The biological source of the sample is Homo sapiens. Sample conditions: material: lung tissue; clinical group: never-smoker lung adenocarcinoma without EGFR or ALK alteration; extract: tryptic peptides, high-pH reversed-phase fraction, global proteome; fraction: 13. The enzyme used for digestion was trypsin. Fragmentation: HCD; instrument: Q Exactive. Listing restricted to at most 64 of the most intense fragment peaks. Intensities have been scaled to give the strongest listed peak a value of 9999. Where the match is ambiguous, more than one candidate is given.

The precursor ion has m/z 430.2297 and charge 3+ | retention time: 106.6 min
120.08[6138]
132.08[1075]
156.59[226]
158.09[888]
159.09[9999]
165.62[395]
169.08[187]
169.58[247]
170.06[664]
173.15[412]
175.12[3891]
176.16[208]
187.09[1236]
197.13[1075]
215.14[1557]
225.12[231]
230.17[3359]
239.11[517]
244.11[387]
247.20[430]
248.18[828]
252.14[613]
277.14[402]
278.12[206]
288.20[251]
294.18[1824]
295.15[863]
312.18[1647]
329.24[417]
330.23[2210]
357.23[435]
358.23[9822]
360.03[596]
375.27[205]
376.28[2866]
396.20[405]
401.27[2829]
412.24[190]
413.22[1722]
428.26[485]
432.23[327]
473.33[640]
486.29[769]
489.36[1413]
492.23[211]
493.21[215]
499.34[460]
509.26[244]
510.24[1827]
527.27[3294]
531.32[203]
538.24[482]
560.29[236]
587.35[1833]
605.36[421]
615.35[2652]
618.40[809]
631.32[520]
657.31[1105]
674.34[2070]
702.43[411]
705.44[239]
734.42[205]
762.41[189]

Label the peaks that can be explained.
120.08 imm F | 156.59 y2++ | 158.09 y1-NH3 | 159.09 imm W | 175.12 y1 | 230.17 intact tag | 239.11 TH internal | 295.15 y2-NH3 | 312.18 y2 | 330.23 a1 | 358.23 b1 | 396.20 y3-NH3 | 401.27 a2 | 412.24 b2-NH3 | 413.22 y3 | 509.26 y4-H2O | 510.24 y4-NH3 | 527.27 y4 | 587.35 a3 | 615.35 b3 | 657.31 y5-NH3 | 674.34 y5 | 734.42 a4 | 762.41 b4

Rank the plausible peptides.
- [TMT6plex]-QAWFNTHR, 99%